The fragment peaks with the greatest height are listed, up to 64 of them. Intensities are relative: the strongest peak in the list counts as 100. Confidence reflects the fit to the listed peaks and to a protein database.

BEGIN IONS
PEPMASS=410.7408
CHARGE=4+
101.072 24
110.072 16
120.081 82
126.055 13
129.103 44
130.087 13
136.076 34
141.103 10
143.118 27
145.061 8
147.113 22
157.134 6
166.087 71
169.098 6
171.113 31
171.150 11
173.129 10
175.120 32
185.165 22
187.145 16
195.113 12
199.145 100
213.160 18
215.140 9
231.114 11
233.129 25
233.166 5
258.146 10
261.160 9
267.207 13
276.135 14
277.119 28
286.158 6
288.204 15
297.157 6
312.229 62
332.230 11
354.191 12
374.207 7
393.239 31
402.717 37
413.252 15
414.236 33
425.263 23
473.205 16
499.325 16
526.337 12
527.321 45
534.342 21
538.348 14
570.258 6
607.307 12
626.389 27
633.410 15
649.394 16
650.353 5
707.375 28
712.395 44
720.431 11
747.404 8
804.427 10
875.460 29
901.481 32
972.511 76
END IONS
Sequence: LKVLDGIPPPYDK[+57.0215]K [medium]
Observed mass: 1638.934 Da
Assignments: y1 at 147.113; y2 at 332.230; y5 at 707.375; y5^2 at 354.191; y6 at 804.427; y6^2 at 402.717; y7 at 901.481; y11^2 at 650.353; b6 at 626.389; y1-H2O at 129.103; y1-NH3 at 130.087; immonium Y at 136.076

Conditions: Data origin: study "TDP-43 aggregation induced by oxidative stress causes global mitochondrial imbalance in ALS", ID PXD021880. Biological source: Mus musculus. Cleaved with trypsin. The instrument used was Q Exactive HF. Charge deconvolution was applied to those fragments whose charge was readable.